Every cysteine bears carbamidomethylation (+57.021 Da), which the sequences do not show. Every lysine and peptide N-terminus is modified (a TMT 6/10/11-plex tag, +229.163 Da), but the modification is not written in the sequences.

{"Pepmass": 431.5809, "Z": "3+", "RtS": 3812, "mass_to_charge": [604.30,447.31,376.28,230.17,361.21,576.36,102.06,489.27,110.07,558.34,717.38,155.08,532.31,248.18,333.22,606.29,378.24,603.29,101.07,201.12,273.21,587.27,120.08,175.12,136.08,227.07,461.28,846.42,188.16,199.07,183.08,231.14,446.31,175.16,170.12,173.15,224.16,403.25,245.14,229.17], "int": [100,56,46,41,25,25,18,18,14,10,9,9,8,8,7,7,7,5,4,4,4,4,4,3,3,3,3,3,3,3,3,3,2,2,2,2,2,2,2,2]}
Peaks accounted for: y1+ (376.28); y2+ (447.31); y2++ (224.16); y3+ (576.36); b1+ (361.21); b2+ (489.27); b3+ (604.30); b4+ (717.38); b5+ (846.42); y3-H2O+ (558.34); b3-NH3+ (587.27); a1+ (333.22); a2+ (461.28); Imm-Q (101.07); Imm-E (102.06); intact tag (230.17)
Top candidate: MQDLEAK - secure, 99%
Modified residues: only the fixed ones; Formula: C50[13C]8H99N11[15N]2O17S; Calculated monoisotopic mass: 1291.7212 Da; Matched intensity: 78%; Bonds covered: 6 of 6; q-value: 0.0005

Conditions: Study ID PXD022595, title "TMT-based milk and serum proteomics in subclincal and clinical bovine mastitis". Derived from Bos taurus. Experimental condition: material: serum. Protease: trypsin. Mass spectrometer used: Q Exactive.